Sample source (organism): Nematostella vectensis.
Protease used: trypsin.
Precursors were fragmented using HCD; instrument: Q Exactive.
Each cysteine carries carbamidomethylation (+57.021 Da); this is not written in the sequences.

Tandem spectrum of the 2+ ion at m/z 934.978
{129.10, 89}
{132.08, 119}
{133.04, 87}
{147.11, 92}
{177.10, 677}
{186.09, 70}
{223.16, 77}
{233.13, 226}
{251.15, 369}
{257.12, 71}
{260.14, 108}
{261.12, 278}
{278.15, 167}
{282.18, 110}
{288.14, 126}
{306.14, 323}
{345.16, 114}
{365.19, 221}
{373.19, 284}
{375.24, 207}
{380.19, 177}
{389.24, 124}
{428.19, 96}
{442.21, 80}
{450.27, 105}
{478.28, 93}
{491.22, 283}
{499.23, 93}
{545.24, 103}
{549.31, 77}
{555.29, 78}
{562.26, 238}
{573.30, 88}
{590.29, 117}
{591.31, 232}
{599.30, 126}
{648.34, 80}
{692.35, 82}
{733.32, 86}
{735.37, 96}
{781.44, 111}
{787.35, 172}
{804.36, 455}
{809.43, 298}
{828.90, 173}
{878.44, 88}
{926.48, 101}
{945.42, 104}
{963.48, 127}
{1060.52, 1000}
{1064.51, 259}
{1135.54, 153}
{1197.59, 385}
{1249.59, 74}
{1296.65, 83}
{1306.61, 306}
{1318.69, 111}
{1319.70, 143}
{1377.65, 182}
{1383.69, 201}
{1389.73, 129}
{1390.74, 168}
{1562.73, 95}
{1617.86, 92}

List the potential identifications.
IVCISVHPGTVDTDLSR (prob. 0.99)

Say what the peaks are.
{"133.04": "imm(C(cam))", "373.19": "b3+", "375.24": "y3+", "555.29": "b5-H2O+", "573.30": "b5+", "590.29": "y11-H2O++", "591.31": "y5+", "599.30": "y11++", "692.35": "y13++", "781.44": "a7+", "809.43": "b7+", "828.90": "y15++", "878.44": "y16++", "963.48": "y9+", "1060.52": "y10+", "1197.59": "y11+", "1296.65": "y12+", "1383.69": "y13+"}

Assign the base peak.
The peak at m/z 1060.52 is assigned to y10+, which represents the last 10 residues (PGTVDTDLSR), charge 1+.

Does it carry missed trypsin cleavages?
None.

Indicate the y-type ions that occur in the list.
y3, y5, y9, y10, y11, y12, y13, y15 and y16.